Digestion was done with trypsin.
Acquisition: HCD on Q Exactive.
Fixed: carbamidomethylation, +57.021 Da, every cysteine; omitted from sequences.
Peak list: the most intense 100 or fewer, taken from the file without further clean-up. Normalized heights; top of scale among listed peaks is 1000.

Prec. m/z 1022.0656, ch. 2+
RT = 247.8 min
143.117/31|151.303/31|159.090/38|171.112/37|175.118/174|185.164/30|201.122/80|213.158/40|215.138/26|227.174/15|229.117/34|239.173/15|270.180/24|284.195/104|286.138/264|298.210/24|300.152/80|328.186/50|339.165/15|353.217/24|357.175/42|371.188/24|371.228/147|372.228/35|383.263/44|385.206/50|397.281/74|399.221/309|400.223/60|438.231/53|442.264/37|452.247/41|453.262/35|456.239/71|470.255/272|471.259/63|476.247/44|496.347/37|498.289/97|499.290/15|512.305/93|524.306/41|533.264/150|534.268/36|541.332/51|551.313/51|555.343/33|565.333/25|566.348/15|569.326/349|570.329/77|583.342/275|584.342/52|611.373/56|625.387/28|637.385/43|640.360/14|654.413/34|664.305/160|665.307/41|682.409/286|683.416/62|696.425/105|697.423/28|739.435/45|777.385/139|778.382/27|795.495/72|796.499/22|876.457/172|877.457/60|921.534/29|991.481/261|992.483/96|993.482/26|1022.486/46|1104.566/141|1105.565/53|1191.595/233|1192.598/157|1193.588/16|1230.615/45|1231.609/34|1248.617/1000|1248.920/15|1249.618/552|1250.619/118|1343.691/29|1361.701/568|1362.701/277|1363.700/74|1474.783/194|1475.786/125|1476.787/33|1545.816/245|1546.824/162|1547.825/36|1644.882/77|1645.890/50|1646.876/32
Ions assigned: y12 = 1248.617 | y13 = 1361.701 | y12 13C = 1249.618 | b6 = 569.326 | b4 = 399.221 | b7 = 682.409 | y13 13C = 1362.701 | b3 = 286.138 | y9 = 991.481 | y15 = 1545.816 | y11 = 1191.595 | y14 = 1474.783 | y1 = 175.118 | y8 = 876.457 | y15 13C = 1546.824 | y6 = 664.305 | y11 13C = 1192.598 | y5 = 533.264 | a4 = 371.228 | y10 = 1104.566 | y7 = 777.385 | y14 13C = 1475.786 | y12 13C2 = 1250.619 | internal IVA = 284.195 | b5 = 498.289 | y9 13C = 992.483 | internal ADI = 300.152 | internal SI = 201.122 | y16 = 1644.882 | b6 13C = 570.329 | internal IVAI = 397.281 | y13 13C2 = 1363.700 | b8 = 795.495 | b7 13C = 683.416 | b4 13C = 400.223 | y8 13C = 877.457 | y10 13C = 1105.565 | a6 = 541.332 | b6-H2O = 551.313 | internal DIV = 328.186 | y16 13C = 1645.890 | y12-H2O = 1230.615 | y4 = 476.247 | y6 13C = 665.307 | internal IV = 213.158 | b2 = 171.112 | y15 13C2 = 1547.825 | y5 13C = 534.268 | a4 13C = 372.228 | internal DI = 229.117 | a7 = 654.413 | y12-H2O 13C = 1231.609 | y14 13C2 = 1476.787 | a2 = 143.117 | internal IV-CO = 185.164 | b10-H2O = 921.534 | y13-H2O = 1343.691 | y7 13C = 778.382 | y9 13C2 = 993.482 | internal AIL = 298.210 | b8 13C = 796.499 | b5 13C = 499.290 | internal IL = 227.174
Match: VADIVAILGSIDVIMGSVDR (prob. 0.99)
Chemical formula: C89H155N23O29S
Theoretical neutral mass: 2042.1082 Da
Intensity explained: 81%
Bonds covered: 16 of 19
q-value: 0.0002
Neutral mass: 2042.117 Da
Order not fixed by the main ion series: V1-A2, S17-D19